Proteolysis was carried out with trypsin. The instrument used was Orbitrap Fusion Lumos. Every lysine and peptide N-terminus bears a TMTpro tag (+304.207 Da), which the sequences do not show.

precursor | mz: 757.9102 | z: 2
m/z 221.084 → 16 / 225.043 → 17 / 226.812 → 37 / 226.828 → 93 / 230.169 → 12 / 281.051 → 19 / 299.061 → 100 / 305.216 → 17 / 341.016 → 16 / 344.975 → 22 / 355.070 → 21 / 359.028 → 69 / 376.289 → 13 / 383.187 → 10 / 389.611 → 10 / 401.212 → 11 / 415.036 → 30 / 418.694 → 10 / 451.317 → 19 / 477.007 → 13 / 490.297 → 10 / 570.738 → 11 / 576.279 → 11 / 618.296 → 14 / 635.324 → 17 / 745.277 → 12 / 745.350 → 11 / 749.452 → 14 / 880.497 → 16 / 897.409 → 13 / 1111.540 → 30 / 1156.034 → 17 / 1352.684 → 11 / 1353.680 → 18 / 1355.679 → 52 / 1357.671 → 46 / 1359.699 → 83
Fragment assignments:
  401.212 y3 +PER
  635.324 y5 +PH
  897.409 y7 +MM
  1111.540 y9 +TI
  749.452 b4
  880.497 b5 +M
  618.296 y5-NH3
  376.289 a1
  305.216 intact tag
Best hit: VTIMMPHPER (very likely, 90%)
Mods: only the fixed ones; Calculated monoisotopic mass: 1513.8070 Da; Share of listed intensity explained: 15%; Stretches of unproven order: T2-I3, P6-H7, P8-R10